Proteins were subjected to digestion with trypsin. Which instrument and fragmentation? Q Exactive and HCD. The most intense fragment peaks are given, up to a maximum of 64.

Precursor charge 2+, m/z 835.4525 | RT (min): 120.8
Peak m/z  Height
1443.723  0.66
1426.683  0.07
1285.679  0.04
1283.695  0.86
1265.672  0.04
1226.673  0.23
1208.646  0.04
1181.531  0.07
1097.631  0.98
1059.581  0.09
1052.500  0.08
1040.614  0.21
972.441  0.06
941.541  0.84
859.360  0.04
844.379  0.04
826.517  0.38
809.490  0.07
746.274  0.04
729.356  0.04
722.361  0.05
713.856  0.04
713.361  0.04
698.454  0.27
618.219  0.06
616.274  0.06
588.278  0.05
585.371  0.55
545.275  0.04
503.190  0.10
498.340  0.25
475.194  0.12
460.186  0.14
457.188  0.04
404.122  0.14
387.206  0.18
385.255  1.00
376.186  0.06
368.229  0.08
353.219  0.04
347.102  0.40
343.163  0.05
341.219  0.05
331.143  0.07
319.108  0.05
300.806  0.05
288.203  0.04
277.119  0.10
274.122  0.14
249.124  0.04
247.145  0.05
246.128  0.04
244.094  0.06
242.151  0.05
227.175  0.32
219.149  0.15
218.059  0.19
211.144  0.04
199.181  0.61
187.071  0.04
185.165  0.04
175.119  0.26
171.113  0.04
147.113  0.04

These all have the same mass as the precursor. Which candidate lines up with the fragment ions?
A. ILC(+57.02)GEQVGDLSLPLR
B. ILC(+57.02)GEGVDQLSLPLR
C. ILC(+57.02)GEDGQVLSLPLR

B; ILC(+57.02)GEGVDQLSLPLR.

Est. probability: 0.99
Assignments:
mz,ion
175.119,y1
288.203,y2
385.255,y3
498.340,y4
585.371,y5
698.454,y6
826.517,y7
941.541,y8
1040.614,y9
1097.631,y10
1226.673,y11
1283.695,y12
1443.723,y13
722.361,y13^2
227.175,b2
387.206,b3
729.356,b7
844.379,b8
972.441,b9
368.229,y3-NH3
809.490,y7-NH3
713.361,y13-H2O^2
713.856,y13-NH3^2
199.181,a2
187.071,internal GE
211.144,internal LP
218.059,internal C(+57.02)G
242.151,internal QL
244.094,internal DQ
246.128,internal LC(+57.02)-CO
274.122,internal LC(+57.02)
331.143,internal LC(+57.02)G
343.163,internal VDQ
347.102,internal C(+57.02)GE
404.122,internal C(+57.02)GEG
460.186,internal LC(+57.02)GE